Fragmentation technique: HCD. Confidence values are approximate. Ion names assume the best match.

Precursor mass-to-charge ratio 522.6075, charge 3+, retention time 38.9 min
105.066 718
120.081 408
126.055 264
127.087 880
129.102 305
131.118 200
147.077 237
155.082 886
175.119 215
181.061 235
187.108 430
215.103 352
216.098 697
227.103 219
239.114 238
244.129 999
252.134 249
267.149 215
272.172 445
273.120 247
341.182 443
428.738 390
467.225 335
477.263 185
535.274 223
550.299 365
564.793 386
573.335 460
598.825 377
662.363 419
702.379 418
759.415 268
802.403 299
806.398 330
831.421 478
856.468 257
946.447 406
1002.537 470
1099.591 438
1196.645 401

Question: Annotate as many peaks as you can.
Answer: 147.077 y1; 244.129 y2; 341.182 y3; 1002.537 y10; 1099.591 y11; 550.299 y11++; 1196.645 y12; 598.825 y12++; 216.098 b2; 273.120 b3; 467.225 b5; 564.793 b12++; 227.103 y2-NH3; 252.134 GPP internal

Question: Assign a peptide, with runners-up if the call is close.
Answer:
* SQGPPPPGKPQGPPPQ	secure

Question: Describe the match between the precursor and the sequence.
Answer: Calculated m/z: 522.6072; error: +0.6 ppm.